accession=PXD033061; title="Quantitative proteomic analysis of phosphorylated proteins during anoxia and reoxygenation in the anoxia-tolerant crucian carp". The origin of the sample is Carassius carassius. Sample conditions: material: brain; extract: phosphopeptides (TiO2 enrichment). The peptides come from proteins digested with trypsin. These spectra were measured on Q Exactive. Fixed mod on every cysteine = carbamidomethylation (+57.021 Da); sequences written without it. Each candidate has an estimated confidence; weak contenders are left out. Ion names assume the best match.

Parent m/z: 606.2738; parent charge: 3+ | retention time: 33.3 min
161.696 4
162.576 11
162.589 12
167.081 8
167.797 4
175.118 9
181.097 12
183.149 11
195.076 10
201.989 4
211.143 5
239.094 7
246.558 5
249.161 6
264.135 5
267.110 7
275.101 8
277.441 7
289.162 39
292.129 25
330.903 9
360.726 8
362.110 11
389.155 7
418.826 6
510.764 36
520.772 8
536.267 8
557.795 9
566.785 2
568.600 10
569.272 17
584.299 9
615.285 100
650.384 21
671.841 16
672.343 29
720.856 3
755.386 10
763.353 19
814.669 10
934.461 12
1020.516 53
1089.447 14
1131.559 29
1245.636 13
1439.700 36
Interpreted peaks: y1 175.118, a2 264.135, b2-NH3 275.101, y2 289.162, b2 292.129, y5 615.285, y13++ 763.353, y9 1089.447
Possible sequences:
1. YQLSVHETEDPNDNR (confidence 90%)
PTMs: none | Matched intensity: 31% | Cleavages seen: 5 of 14 | Stretches of unproven order: Y1-Q2, L3-H6, E7-D10, P11-D13